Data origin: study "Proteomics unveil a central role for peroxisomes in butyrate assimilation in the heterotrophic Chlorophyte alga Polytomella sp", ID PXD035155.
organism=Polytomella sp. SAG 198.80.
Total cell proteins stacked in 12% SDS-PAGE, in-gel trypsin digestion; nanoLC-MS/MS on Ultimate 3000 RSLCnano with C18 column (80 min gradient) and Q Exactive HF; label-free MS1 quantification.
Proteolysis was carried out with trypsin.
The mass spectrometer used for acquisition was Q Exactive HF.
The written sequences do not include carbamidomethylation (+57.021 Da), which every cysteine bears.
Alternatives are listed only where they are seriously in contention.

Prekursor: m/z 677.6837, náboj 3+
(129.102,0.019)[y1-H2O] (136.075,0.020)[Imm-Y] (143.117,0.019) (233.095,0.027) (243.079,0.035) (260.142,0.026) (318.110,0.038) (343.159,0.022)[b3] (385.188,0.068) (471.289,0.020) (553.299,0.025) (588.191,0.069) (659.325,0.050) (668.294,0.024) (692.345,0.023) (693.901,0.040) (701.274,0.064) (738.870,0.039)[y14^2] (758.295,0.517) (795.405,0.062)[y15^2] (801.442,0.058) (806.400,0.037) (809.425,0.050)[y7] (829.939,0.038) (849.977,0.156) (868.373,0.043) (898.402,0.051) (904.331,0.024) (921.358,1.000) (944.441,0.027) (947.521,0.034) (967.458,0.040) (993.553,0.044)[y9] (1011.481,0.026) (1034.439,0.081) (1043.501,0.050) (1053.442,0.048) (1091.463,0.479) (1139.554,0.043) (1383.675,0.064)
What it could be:
1) NEVVIGSSDHALYVIDTAK [90%]
Monoisotopic mass: 2030.0320 Da; Backbone bonds with an ion: 5 of 18; Source protein: WD40 repeat-like protein (PPAR00522_LOCUS15341, A0A7S0YKT7); Protein positions: 230-248; Neutral mass: 2030.029 Da; Order taken from the database: N1-V3, G6-H10, A11-L12, Y13-K19